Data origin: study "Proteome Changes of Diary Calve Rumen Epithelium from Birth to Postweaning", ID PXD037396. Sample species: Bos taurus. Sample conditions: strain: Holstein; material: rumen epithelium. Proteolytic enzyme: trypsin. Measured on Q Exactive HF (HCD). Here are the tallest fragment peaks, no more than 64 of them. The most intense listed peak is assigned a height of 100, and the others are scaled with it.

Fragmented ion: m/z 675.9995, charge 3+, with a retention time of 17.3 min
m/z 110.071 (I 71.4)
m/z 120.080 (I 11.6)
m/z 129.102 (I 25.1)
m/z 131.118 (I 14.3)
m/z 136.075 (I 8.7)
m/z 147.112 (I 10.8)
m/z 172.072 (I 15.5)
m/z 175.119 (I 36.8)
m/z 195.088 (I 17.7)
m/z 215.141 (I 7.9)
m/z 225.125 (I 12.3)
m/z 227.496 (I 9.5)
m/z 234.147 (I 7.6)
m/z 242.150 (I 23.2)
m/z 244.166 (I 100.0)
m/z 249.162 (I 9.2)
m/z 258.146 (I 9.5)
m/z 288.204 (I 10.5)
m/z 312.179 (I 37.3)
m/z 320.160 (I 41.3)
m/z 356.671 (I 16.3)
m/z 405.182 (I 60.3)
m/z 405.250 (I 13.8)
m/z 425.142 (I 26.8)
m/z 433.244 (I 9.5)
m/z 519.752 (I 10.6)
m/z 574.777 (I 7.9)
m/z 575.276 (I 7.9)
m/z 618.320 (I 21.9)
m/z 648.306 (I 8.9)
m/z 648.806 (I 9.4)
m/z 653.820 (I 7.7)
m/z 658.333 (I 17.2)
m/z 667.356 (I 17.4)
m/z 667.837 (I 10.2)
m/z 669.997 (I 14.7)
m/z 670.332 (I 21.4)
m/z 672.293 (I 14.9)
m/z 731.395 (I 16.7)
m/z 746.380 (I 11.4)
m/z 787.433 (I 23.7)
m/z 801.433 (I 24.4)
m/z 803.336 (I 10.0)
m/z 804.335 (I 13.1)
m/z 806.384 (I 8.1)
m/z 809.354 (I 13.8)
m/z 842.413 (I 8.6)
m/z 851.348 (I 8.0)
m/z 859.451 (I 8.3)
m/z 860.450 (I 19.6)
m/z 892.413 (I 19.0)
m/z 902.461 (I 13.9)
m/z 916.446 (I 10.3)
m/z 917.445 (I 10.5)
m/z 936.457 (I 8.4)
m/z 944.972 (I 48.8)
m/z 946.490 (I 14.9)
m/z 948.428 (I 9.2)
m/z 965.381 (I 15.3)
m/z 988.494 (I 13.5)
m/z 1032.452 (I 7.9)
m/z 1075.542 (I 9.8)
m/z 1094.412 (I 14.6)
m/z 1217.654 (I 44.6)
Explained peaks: y1+ +R = 175.119, y5+ = 618.320, y7+ +EI = 860.450, y10+ +TKQ = 1217.654, y13++ +LRN[Deamidated] = 801.433, y16++ +GDD = 944.972, b2+ +HG = 195.088, b4+ +DD = 425.142, b7+ +LRN[Deamidated] = 809.354, b7++ = 405.182, b9++ +TK = 519.752, b11++ +QE = 648.306, y11-NH3++ = 658.333, y16-NH3++ = 936.457, b10-H2O++ = 574.777, b16-H2O++ = 917.445, parent-H2O+++ = 669.997, parent-NH3+++ = 670.332, Imm-H = 110.071, b10-H2O++ M+1 = 575.276, b11++ M+1 = 648.806
Assignment: HGDDLRN[Deamidated]TKQEISEINR
Conf.: near certain, 98%
Competing matches: none
PTMs: deamidation on N7
Molecular formula: C82H136N28O32
Calculated mass: 2024.9875 Da
Precursor mass error: -5.4 ppm
Explained intensity: 43%
Cleavages seen: 9 of 16
Observed mass: 2024.977 Da
Residues the ladder does not order: L5-N7, T8-K9, S13-N16